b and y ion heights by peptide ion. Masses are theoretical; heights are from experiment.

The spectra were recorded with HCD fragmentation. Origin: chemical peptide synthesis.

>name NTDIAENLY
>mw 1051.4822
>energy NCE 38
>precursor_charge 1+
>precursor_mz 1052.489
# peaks
(182.081 2) <y(1)>
(216.098 100) <b(2)>
(295.165 2) <y(2)>
(331.125 53) <b(3)>
(444.209 11) <b(4)>
(515.246 5) <b(5)>
(644.289 2) <b(6)>

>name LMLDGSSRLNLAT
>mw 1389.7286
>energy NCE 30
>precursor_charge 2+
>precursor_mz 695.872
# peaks
(120.066 12) <y(1)>
(191.103 12) <y(2)>
(245.132 100) <b(2)>
(358.216 8) <b(3)>
(418.230 3) <y(4)>
(430.718 1) <b(8)++>
(473.243 8) <b(4)>
(487.260 2) <b(9)++>
(530.264 5) <b(5)>
(531.314 3) <y(5)>
(544.282 25) <b(10)++>
(573.809 2) <y(11)++>
(600.824 7) <b(11)++>
(636.342 2) <b(12)++>
(639.330 1) <y(12)++>
(774.447 9) <y(7)>
(860.429 7) <b(8)>
(861.479 10) <y(8)>
(918.500 43) <y(9)>
(973.514 6) <b(9)>
(1033.527 62) <y(10)>
(1087.556 22) <b(10)>
(1146.611 73) <y(11)>
(1200.641 9) <b(11)>
(1271.678 3) <b(12)>
(1277.652 7) <y(12)>

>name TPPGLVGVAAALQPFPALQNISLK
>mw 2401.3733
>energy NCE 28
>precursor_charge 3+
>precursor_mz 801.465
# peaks
(147.113 5) <y(1)>
(199.108 5) <b(2)>
(260.197 5) <y(2)>
(347.229 7) <y(3)>
(466.266 3) <b(5)>
(492.298 56) <y(9)++>
(565.334 8) <b(6)>
(565.832 3) <y(10)++>
(574.356 3) <y(5)>
(614.358 41) <y(11)++>
(622.356 3) <b(7)>
(678.388 5) <y(12)++>
(702.414 7) <y(6)>
(721.424 15) <b(8)>
(792.461 17) <b(9)>
(815.499 6) <y(7)>
(863.499 30) <b(10)>
(886.536 6) <y(8)>
(934.536 72) <b(11)>
(983.588 80) <y(9)>
(1047.620 20) <b(12)>
(1130.657 8) <y(10)>
(1175.678 24) <b(13)>
(1227.710 100) <y(11)>
(1355.768 5) <y(12)>

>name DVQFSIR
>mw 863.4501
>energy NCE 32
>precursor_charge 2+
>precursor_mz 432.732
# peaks
(175.119 25) <y(1)>
(215.103 22) <b(2)>
(288.203 8) <y(2)>
(343.161 4) <b(3)>
(375.235 38) <y(3)>
(522.303 72) <y(4)>
(650.362 100) <y(5)>

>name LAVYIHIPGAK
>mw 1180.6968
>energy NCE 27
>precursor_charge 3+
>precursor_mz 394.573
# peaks
(147.113 12) <y(1)>
(185.128 37) <b(2)>
(218.150 3) <y(2)>
(275.171 5) <y(3)>
(284.197 3) <b(3)>
(311.687 31) <y(6)++>
(349.205 3) <b(6)++>
(368.229 35) <y(7)++>
(372.224 94) <y(4)>
(447.260 5) <b(4)>
(449.761 79) <y(8)++>
(485.308 26) <y(5)>
(499.295 92) <y(9)++>
(534.814 100) <y(10)++>
(560.344 2) <b(5)>
(622.367 50) <y(6)>
(697.403 12) <b(6)>
(735.451 29) <y(7)>
(898.515 22) <y(8)>

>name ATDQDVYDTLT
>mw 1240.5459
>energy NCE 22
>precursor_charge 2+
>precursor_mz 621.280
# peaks
(120.066 52) <y(1)>
(173.092 13) <b(2)>
(233.150 25) <y(2)>
(334.197 5) <y(3)>
(416.178 11) <b(4)>
(449.224 14) <y(4)>
(531.205 16) <b(5)>
(612.288 100) <y(5)>
(630.273 58) <b(6)>
(711.356 5) <y(6)>
(793.336 22) <b(7)>
(908.363 25) <b(8)>
(1009.411 90) <b(9)>
(1122.495 27) <b(10)>

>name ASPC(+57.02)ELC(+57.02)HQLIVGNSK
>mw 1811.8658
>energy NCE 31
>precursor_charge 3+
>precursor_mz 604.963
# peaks
(147.113 10) <y(1)>
(159.076 31) <b(2)>
(234.145 14) <y(2)>
(348.188 8) <y(3)>
(405.209 38) <y(4)>
(498.285 9) <y(9)++>
(504.278 51) <y(5)>
(578.301 12) <y(10)++>
(617.362 46) <y(6)>
(634.843 15) <y(11)++>
(699.364 26) <y(12)++>
(730.446 41) <y(7)>
(733.350 13) <b(13)++>
(779.379 66) <y(13)++>
(827.906 100) <y(14)++>
(858.504 20) <y(8)>
(995.563 15) <y(9)>
(1155.594 7) <y(10)>
(1268.678 2) <y(11)>